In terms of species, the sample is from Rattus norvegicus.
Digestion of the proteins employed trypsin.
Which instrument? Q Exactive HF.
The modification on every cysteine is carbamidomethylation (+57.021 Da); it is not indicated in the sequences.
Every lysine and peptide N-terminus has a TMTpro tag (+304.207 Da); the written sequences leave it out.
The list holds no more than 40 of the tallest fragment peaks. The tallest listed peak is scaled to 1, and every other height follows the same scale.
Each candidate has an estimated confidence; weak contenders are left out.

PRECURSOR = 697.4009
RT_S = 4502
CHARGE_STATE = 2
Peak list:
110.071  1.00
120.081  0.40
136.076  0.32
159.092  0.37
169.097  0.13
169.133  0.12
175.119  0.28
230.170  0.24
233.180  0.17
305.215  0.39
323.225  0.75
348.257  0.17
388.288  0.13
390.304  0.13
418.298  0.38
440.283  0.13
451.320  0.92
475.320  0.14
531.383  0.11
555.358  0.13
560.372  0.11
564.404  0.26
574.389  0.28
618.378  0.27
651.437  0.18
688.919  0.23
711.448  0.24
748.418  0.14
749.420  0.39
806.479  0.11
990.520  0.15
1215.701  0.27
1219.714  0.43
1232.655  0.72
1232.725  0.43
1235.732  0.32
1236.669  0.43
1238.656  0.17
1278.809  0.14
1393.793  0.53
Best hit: VMLASWVQR (more likely than not, 75%); or another sequence or form (less likely, 25%)
Observed mass: 1392.787 Da
Ion assignments: 175.119: y1 | 990.520: y8 | 806.479: b5 | 1393.793: parent | 159.092: Imm-W | 305.215: tag ion